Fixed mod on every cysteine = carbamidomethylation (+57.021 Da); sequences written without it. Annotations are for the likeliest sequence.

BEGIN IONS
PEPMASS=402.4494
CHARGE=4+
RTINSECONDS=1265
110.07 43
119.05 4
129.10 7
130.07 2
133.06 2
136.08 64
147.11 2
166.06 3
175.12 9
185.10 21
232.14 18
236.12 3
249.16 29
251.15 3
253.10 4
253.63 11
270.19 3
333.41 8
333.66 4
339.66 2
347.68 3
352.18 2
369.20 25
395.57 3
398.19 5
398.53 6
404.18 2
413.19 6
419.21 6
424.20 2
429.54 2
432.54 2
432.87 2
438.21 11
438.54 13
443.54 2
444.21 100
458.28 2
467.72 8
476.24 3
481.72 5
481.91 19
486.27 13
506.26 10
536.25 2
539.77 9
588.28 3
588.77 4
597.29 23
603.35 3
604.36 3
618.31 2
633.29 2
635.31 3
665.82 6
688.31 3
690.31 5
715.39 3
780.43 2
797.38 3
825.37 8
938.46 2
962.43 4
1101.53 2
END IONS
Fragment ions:
mz,ion
110.07,imm. H
136.08,imm. Y
175.12,y1+
185.10,y3++
232.14,y2+
249.16,a2+
251.15,internal IH
253.10,internal HD
253.63,y4++
333.41,y10++++
333.66,y10++++ isotope
352.18,y3-NH3+
369.20,y3+
398.19,p-NH3++++
398.53,y9+++
444.21,y10+++
481.91,y11+++
506.26,y4+
539.77,y8++
588.28,y9-H2O++
588.77,y9-NH3++
597.29,y9++
635.31,y5+
665.82,y10++
1101.53,b8+
Sequence: YIHDRWTEHHGR 99%
Formula: C71H99N25O19 | Monoisotopic mass: 1605.7549 Da | Mass error: +8.4 ppm | Protein match: CMP-N-acetylneuraminate-beta-galactosamide-alpha-2,3-sialyltransferase 2 (ST3GAL2, Q16842) | Protein's organism: Homo sapiens | Precursor neutral mass: 1605.768 Da

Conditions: Sample origin: Homo sapiens. Protease for the digest: trypsin. These are HCD spectra.